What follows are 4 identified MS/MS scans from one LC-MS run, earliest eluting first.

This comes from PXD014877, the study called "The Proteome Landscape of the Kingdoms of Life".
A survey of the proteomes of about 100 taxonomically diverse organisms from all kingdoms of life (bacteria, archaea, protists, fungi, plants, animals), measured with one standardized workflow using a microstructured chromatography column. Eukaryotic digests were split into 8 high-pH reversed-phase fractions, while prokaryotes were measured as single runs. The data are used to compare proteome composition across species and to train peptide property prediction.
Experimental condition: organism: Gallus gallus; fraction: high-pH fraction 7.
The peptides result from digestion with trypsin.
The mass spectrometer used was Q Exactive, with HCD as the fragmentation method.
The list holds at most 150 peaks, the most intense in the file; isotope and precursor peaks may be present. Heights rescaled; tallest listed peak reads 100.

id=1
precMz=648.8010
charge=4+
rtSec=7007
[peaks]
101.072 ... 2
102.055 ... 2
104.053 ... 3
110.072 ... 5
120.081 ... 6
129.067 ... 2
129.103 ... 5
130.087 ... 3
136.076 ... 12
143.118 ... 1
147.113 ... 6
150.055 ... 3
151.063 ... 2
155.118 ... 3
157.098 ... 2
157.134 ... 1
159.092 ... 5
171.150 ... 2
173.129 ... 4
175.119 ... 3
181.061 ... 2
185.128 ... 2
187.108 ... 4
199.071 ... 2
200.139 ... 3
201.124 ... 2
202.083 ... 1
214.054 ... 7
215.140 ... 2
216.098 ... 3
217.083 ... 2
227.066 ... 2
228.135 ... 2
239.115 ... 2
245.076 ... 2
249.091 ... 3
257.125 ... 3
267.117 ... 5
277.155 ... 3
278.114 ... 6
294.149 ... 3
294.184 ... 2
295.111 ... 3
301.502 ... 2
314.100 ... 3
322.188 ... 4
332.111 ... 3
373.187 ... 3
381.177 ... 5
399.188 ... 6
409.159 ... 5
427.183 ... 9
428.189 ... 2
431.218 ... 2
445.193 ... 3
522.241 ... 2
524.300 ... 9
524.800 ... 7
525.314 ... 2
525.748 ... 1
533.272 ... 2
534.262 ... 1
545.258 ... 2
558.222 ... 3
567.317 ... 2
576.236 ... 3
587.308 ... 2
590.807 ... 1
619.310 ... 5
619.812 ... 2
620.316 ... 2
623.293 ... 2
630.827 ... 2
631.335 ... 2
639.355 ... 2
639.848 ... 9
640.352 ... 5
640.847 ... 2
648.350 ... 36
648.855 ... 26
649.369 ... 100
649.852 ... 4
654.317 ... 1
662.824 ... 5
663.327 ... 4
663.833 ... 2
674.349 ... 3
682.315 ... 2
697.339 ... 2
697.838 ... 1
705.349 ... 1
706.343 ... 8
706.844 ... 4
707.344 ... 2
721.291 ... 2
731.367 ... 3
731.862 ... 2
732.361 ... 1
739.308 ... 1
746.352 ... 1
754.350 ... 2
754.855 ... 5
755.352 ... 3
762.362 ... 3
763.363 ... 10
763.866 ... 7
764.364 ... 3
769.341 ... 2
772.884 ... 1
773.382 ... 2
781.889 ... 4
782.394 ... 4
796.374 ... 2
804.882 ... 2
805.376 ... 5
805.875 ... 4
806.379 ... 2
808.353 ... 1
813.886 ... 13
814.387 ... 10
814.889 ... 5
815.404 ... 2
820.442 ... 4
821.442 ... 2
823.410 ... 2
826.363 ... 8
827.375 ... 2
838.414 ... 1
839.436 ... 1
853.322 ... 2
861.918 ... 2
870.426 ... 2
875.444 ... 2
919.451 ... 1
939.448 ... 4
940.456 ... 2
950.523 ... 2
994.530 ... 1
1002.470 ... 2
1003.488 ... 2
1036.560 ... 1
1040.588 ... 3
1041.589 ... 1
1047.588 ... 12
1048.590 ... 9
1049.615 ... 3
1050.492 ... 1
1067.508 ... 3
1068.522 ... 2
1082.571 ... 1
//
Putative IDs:
* EDSIMYNITNSSGIQIGSHNHM(+15.99)K - 99%
Error: +0.2 ppm
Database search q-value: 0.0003
Observed mass: 2591.175 Da
Residues whose order the peaks leave open: E1-D2, Y6-N7, G13-I14, H19-H21
Ions assigned: y1 +K (147.113) | y2 +M(+15.99) (294.149) | y5 +HNH (682.315) | y6 +S (769.341) | y7 +G (826.363) | y8 +I (939.448) | y9 +Q (1067.508) | y9^2 (534.262) | y11^2 +GI (619.310) | y12^2 +S (662.824) | y13^2 +S (706.343) | y14^2 +N (763.363) | y15^2 +T (813.886) | y16^2 +I (870.426) | b2 +ED (245.076) | b3 +S (332.111) | b4 +I (445.193) | b5 +M (576.236) | y1-H2O (129.103) | y1-NH3 (130.087) | y7-CH4SO (762.362) | y7-H2O (808.353) | y8-CH4SO (875.444) | y9-NH3 (1050.492) | y9-NH3^2 (525.748) | y11-CH4SO^2 (587.308) | y12-CH4SO^2 (630.827) | y12-NH3^2 (654.317) | y13-H2O^2 (697.339) | y14-CH4SO^2 (731.367) | y14-H2O^2 (754.350) | y14-NH3^2 (754.855) | y15-CH4SO^2 (781.889) | y15-H2O^2 (804.882) | y15-NH3^2 (805.376) | y16-NH3^2 (861.918) | b2-H2O (227.066) | b3-H2O (314.100) | b4-H2O (427.183) | b5-H2O (558.222) | b6-H2O (721.291) | a1 (102.055) | a2 (217.083) | SI-CO internal (173.129) | NI-CO internal (200.139) | SI internal (201.124) | NS internal (202.083) | IT internal (215.140) | TN internal (216.098) | NI internal (228.135) | MY-CO internal (267.117) | YN internal (278.114) | MY internal (295.111) | IMYN internal (522.241) | imm(Q) (101.072) | imm(M) (104.053) | imm(H) (110.072) | imm(Y) (136.076) | b4-H2O iso1 (428.189) | y11^2 iso1 (619.812) | y11^2 iso2 (620.316) | y12^2 iso1 (663.327) | y12^2 iso2 (663.833) | y13-H2O^2 iso1 (697.838) | y13^2 iso1 (706.844) | y13^2 iso2 (707.344) | y14-CH4SO^2 iso1 (731.862) | y14-CH4SO^2 iso2 (732.361) | y14-NH3^2 iso1 (755.352) | y14^2 iso1 (763.866) | y14^2 iso2 (764.364) | y15-CH4SO^2 iso1 (782.394) | y15-NH3^2 iso1 (805.875) | y15-NH3^2 iso2 (806.379) | y15^2 iso1 (814.387) | y15^2 iso2 (814.889) | y8 iso1 (940.456)

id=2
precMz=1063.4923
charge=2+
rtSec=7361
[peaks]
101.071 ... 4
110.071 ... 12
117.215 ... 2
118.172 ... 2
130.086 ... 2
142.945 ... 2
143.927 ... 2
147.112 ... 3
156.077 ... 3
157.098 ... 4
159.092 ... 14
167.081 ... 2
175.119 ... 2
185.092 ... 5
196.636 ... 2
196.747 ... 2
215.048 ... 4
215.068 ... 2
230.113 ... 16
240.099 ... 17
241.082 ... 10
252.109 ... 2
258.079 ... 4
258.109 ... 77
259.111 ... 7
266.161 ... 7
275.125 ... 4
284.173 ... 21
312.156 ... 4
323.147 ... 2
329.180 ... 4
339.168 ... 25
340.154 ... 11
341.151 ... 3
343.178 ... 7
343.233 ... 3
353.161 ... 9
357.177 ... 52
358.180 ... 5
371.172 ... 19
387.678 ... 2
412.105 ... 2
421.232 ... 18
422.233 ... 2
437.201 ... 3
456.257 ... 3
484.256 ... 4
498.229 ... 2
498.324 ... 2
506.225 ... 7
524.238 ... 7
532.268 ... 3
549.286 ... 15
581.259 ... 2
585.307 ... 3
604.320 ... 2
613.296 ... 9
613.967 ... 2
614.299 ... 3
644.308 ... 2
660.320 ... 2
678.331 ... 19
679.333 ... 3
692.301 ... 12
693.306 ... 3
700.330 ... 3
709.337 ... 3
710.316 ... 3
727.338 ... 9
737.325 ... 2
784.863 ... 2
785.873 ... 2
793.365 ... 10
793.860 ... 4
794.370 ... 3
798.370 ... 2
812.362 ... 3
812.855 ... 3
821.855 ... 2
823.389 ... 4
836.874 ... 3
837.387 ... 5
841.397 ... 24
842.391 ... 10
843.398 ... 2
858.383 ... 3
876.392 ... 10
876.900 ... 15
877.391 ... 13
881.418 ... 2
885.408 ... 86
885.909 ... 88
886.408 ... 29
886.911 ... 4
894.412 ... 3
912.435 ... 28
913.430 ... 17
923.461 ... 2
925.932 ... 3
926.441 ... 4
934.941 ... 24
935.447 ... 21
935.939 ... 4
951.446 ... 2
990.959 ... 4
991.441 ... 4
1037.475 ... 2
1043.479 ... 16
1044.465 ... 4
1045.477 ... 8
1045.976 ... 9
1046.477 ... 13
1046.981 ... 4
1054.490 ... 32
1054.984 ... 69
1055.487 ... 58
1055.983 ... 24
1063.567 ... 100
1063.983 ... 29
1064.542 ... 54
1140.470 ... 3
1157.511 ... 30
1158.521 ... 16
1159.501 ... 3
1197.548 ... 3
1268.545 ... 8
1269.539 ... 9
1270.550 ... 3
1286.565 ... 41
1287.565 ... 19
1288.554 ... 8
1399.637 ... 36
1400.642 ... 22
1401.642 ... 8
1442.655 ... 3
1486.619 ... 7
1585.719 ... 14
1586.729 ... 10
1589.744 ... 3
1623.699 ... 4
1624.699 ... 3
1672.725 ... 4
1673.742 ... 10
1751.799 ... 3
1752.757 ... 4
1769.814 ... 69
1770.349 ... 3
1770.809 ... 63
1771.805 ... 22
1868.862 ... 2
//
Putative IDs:
* QEVPSWLENMAYEQHHK - 99%
Error: +0.6 ppm
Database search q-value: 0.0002
Observed mass: 2124.970 Da
Residues whose order the peaks leave open: Q1-E2
Ions assigned: y1 +K (147.112) | y2 +H (284.173) | y3 +H (421.232) | y4 +Q (549.286) | y5 +E (678.331) | y6 +Y (841.397) | y7 +A (912.435) | y8 +M (1043.479) | y9 +N (1157.511) | y10 +E (1286.565) | y11 +L (1399.637) | y11^2 (700.330) | y12 +W (1585.719) | y12^2 (793.365) | y13 +S (1672.725) | y13^2 (836.874) | y14 +P (1769.814) | y14^2 (885.408) | y15 +V (1868.862) | y15^2 (934.941) | b2 +QE (258.109) | b3 +V (357.177) | b6 +PSW (727.338) | y1-NH3 (130.086) | y2-H2O (266.161) | y4-NH3 (532.268) | y5-H2O (660.320) | y7-H2O (894.412) | y9-NH3 (1140.470) | y10-NH3 (1269.539) | y12-NH3^2 (784.863) | y14-H2O (1751.799) | y14-NH3 (1752.757) | y14-H2O^2 (876.392) | y14-NH3^2 (876.900) | y15-H2O^2 (925.932) | y15-NH3^2 (926.441) | y16-NH3^2 (990.959) | b2-H2O (240.099) | b2-NH3 (241.082) | b3-H2O (339.168) | b3-NH3 (340.154) | b4-NH3 (437.201) | b5-NH3 (524.238) | b6-H2O (709.337) | b6-NH3 (710.316) | b7-NH3 (823.389) | b8-H2O (951.446) | b10-NH3 (1197.548) | b11-NH3 (1268.545) | a1 (101.071) | a2 (230.113) | a3 (329.180) | p-H2O^2 (1054.490) | p-NH3^2 (1054.984) | PS-CO internal (157.098) | PS-H2O internal (167.081) | PS internal (185.092) | HH internal (275.125) | PSW-H2O internal (353.161) | PSW internal (371.172) | PSWL internal (484.256) | PSWLE internal (613.296) | imm(H) (110.071) | imm(W) (159.092) | b2 iso1 (259.111) | b3 iso1 (358.180) | y3 iso1 (422.233) | PSWLE internal iso1 (614.299) | y5 iso1 (679.333) | y12^2 iso1 (793.860) | y14^2 iso1 (885.909) | y14^2 iso2 (886.408) | y14^2 iso3 (886.911) | y7 iso1 (913.430) | y15^2 iso1 (935.447) | p-NH3^2 iso1 (1055.487) | p-NH3^2 iso2 (1055.983) | y9 iso1 (1158.521) | y10-NH3 iso1 (1270.550) | y10 iso1 (1287.565) | y11 iso1 (1400.642) | y11 iso2 (1401.642) | y12 iso1 (1586.729) | y14 iso1 (1770.809) | y14 iso2 (1771.805)

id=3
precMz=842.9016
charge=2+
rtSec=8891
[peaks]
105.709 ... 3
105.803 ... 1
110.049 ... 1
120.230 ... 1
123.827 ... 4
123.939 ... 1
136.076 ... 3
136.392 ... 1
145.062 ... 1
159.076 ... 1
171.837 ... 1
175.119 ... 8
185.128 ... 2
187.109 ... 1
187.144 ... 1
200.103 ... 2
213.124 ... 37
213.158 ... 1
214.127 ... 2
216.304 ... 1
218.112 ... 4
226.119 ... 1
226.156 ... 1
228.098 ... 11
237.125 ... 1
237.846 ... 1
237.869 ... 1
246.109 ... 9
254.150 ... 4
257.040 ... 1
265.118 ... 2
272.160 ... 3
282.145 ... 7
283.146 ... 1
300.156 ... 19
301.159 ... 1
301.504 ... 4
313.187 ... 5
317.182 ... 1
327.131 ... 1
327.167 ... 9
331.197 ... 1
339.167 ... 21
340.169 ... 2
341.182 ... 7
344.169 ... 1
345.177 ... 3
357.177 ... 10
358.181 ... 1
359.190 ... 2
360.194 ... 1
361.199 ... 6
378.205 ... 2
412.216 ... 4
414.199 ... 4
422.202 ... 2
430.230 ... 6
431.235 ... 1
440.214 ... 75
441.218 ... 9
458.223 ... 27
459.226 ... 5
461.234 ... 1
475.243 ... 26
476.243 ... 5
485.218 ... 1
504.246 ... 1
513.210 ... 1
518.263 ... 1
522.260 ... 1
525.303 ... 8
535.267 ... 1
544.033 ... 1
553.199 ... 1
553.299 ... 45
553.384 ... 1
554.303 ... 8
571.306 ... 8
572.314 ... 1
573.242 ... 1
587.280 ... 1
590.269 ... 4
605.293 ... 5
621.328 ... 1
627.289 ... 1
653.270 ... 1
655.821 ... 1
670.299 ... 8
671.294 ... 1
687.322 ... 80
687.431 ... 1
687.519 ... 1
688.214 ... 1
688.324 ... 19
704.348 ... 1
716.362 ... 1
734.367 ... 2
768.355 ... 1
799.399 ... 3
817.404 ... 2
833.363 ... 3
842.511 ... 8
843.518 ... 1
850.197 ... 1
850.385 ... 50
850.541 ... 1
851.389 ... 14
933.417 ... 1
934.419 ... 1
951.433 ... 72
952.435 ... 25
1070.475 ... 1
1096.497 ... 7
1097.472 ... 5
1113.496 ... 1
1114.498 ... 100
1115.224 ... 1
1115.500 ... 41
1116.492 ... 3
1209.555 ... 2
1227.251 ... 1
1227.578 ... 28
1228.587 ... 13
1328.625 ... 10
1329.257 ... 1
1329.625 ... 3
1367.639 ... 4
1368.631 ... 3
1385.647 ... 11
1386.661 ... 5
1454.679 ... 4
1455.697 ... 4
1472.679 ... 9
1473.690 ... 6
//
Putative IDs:
* (+42.01)-AVSGTLYTYPDNWR - 99%
Error: -0.4 ppm
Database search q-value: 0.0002
Observed mass: 1683.789 Da
Residues whose order the peaks leave open: A1-V2
Ions assigned: y1 +R (175.119) | y2 +W (361.199) | y3 +N (475.243) | y4 +D (590.269) | y5 +P (687.322) | y6 +Y (850.385) | y7 +T (951.433) | y8 +Y (1114.498) | y9 +L (1227.578) | y10 +T (1328.625) | y11 +G (1385.647) | y12 +S (1472.679) | b2 +(+42.01)-AV (213.124) | b3 +S (300.156) | b4 +G (357.177) | b5 +T (458.223) | b6 +L (571.306) | b7 +Y (734.367) | y2-NH3 (344.169) | y4-NH3 (573.242) | y5-NH3 (670.299) | y6-NH3 (833.363) | y7-H2O (933.417) | y8-H2O (1096.497) | y8-NH3 (1097.472) | y9-H2O^2 (605.293) | y11-H2O (1367.639) | y12-H2O (1454.679) | b3-H2O (282.145) | b4-H2O (339.167) | b5-H2O (440.214) | b6-H2O (553.299) | b7-H2O (716.362) | b8-H2O (817.404) | a2 (185.128) | a3 (272.160) | a5 (430.230) | SG internal (145.062) | GT internal (159.076) | VS internal (187.109) | SGT-H2O internal (228.098) | YT-CO internal (237.125) | SGT internal (246.109) | YT internal (265.118) | PDN internal (327.131) | VSGT internal (345.177) | SGTL internal (359.190) | TLY-H2O internal (360.194) | TLY internal (378.205) | PDNW internal (513.210) | imm(Y) (136.076) | b2 iso1 (214.127) | b3-H2O iso1 (283.146) | b3 iso1 (301.159) | b4-H2O iso1 (340.169) | b4 iso1 (358.181) | a5 iso1 (431.235) | b5-H2O iso1 (441.218) | b5 iso1 (459.226) | y3 iso1 (476.243) | b6-H2O iso1 (554.303) | b6 iso1 (572.314) | y6 iso1 (851.389) | y7-H2O iso1 (934.419) | y7 iso1 (952.435) | y8 iso1 (1115.500) | y9 iso1 (1228.587) | y10 iso1 (1329.625) | y11-H2O iso1 (1368.631) | y11 iso1 (1386.661) | y12 iso1 (1473.690)

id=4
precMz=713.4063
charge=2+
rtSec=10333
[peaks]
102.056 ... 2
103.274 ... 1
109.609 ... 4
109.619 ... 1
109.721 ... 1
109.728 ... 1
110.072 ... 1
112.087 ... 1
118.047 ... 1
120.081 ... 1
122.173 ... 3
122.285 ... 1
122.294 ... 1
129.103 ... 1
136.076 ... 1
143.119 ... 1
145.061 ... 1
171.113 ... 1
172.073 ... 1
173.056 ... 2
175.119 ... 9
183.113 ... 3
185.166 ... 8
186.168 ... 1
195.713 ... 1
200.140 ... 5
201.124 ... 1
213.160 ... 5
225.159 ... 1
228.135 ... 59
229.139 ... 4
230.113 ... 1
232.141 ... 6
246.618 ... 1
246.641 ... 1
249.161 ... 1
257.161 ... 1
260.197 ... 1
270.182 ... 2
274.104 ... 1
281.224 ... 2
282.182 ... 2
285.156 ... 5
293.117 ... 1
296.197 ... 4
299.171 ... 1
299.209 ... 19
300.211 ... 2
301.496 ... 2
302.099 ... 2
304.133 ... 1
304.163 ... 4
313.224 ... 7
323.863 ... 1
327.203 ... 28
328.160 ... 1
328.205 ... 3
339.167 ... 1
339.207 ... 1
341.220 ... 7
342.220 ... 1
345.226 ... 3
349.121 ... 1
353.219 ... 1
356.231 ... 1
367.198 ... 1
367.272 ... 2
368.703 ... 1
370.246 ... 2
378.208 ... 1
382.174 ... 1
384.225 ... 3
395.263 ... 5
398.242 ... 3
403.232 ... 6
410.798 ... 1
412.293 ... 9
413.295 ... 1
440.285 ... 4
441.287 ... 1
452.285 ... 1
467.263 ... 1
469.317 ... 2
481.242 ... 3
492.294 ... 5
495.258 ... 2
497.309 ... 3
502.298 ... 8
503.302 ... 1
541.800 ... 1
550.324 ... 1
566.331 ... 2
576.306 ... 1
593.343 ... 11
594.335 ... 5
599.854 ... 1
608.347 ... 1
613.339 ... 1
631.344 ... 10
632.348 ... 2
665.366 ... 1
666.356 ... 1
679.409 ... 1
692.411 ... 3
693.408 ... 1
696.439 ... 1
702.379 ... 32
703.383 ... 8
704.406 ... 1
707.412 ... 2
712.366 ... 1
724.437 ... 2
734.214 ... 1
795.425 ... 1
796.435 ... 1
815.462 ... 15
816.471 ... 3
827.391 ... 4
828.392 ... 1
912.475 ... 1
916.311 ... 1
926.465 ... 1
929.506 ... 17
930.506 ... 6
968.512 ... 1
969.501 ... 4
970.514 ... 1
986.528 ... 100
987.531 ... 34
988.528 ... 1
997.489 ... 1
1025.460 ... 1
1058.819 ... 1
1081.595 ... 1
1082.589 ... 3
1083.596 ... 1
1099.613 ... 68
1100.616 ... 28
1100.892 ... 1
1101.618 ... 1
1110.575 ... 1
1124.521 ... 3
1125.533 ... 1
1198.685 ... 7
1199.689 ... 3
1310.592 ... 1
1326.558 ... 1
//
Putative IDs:
* GGLVLGNLAEVVER - 99%
Error: -0.5 ppm
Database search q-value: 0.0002
Observed mass: 1424.798 Da
Residues whose order the peaks leave open: G1-L3
Ions assigned: y1 +R (175.119) | y2 +E (304.163) | y3 +V (403.232) | y4 +V (502.298) | y5 +E (631.344) | y6 +A (702.379) | y7 +L (815.462) | y8 +N (929.506) | y9 +G (986.528) | y10 +L (1099.613) | y11 +V (1198.685) | b3 +GGL (228.135) | b4 +V (327.203) | b5 +L (440.285) | b6 +G (497.309) | b8 +NL (724.437) | y8-NH3 (912.475) | y9-H2O (968.512) | y9-NH3 (969.501) | y10-H2O (1081.595) | y10-NH3 (1082.589) | y10-NH3^2 (541.800) | b7-H2O (593.343) | b8-NH3 (707.412) | a3 (200.140) | a4 (299.209) | a5 (412.293) | a6 (469.317) | a8 (696.439) | p-H2O^2 (704.406) | GL-CO internal (143.119) | GL internal (171.113) | GN internal (172.073) | LV-CO internal (185.166) | LV internal (213.160) | GLV internal (270.182) | LGN internal (285.156) | NLA internal (299.171) | VLGN internal (384.225) | LGNL internal (398.242) | imm(E) (102.056) | imm(R-NH3) (112.087) | LV-CO internal iso1 (186.168) | b3 iso1 (229.139) | a4 iso1 (300.211) | b4 iso1 (328.205) | a5 iso1 (413.295) | b5 iso1 (441.287) | y4 iso1 (503.302) | y5 iso1 (632.348) | y6 iso1 (703.383) | y7 iso1 (816.471) | y8 iso1 (930.506) | y9 iso1 (987.531) | y9 iso2 (988.528) | y10-NH3 iso1 (1083.596) | y10 iso1 (1100.616) | y10 iso2 (1101.618) | y11 iso1 (1199.689)